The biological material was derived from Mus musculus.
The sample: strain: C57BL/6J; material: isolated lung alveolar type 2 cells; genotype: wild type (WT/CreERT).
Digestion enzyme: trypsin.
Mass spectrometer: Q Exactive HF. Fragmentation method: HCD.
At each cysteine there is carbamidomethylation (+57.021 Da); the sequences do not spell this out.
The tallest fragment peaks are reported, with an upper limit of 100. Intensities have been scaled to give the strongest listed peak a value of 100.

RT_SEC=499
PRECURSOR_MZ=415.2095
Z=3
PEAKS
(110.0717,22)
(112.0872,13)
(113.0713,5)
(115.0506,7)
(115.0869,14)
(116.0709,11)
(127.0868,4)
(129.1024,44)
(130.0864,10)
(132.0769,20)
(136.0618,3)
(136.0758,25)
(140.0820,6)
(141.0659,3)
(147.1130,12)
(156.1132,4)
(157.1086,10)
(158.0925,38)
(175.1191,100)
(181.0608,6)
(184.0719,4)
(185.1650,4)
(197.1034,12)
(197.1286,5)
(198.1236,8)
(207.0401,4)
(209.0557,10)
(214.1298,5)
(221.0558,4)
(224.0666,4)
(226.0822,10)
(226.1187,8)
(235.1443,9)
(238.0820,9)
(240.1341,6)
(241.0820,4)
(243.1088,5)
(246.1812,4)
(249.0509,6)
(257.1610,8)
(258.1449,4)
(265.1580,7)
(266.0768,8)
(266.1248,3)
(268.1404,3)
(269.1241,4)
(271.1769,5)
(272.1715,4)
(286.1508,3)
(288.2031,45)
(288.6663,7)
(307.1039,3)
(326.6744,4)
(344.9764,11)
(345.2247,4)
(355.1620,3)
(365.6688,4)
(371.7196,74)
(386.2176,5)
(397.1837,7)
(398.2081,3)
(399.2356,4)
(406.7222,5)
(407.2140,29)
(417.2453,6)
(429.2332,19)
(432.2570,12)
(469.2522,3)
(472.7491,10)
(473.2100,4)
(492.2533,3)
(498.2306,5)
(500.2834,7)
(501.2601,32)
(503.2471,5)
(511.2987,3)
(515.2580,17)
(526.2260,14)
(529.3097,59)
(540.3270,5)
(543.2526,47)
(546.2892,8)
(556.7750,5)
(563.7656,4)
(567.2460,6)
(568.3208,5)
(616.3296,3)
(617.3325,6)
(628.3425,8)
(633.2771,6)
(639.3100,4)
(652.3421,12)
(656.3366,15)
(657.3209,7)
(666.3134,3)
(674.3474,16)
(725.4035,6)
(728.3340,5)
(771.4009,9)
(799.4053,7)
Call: NQGSDGRPSAVR
P(correct): 99%
Next best: n/a
Chemical formula: C48H82N20O19
Theoretical neutral mass: 1242.6065 Da
Matched intensity: 38%
Bonds covered: 8 of 11
Source protein: Mannoside acetylglucosaminyltransferase 3 (Mgat3, Q5RKT9)
Protein positions: 519-530
Neutral mass: 1242.607 Da
Marked peaks: immonium R-NH3 at 112.0872, y1-H2O at 157.1086, y1-NH3 at 158.0925, y1 at 175.1191, b2-NH3 at 226.0822, int(SAV-H2O) at 240.1341, b2 at 243.1088, y2-NH3 at 257.1610, int(SAV) at 258.1449, y5++ at 265.1580, y3 at 345.2247, y7++ at 371.7196, y8++ at 429.2332, y4 at 432.2570, y9++ at 472.7491, y10-H2O++ at 492.2533, y10++ at 501.2601, y5-H2O at 511.2987, y5 at 529.3097, y11-NH3++ at 556.7750, y7-NH3 at 725.4035